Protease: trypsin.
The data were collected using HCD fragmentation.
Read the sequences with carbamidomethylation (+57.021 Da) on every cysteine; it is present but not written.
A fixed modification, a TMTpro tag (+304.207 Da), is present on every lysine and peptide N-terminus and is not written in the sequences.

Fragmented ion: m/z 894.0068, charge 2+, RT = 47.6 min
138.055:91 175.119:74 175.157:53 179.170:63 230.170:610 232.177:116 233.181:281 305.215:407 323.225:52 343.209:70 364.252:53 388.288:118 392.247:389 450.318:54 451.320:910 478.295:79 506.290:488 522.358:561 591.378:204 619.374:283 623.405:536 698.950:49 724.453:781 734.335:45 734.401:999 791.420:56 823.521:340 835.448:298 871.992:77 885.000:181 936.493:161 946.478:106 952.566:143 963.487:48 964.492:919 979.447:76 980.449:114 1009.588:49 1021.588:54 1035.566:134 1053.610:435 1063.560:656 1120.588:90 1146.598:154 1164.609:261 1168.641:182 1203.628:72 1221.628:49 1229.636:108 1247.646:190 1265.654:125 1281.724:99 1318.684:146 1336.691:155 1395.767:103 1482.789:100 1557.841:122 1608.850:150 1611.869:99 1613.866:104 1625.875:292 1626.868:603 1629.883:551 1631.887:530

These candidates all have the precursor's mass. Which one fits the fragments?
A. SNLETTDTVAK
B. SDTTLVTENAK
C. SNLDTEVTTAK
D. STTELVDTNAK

C; SNLDTEVTTAK. Matched ions (b and y): 10 for A, 6 for B, 20 for C and 6 for D.

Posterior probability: 99%
Peak identities: whole tag (305.215); a1 (364.252); b1 (392.247); y1 (451.320); a2 (478.295); b2 (506.290); y2 (522.358); a3 (591.378); b3 (619.374); y3 (623.405); y4 (724.453); b4 (734.401); y5 (823.521); b5 (835.448); precursor-18^2 (885.000); a6 (936.493); b6-18 (946.478); y6 (952.566); b6 (964.492); a7 (1035.566); y7 (1053.610); b7 (1063.560); b8-18 (1146.598); b8 (1164.609); y8 (1168.641); b9-18 (1247.646); b9 (1265.654); y9 (1281.724); b10-18 (1318.684); b10 (1336.691); y10 (1395.767)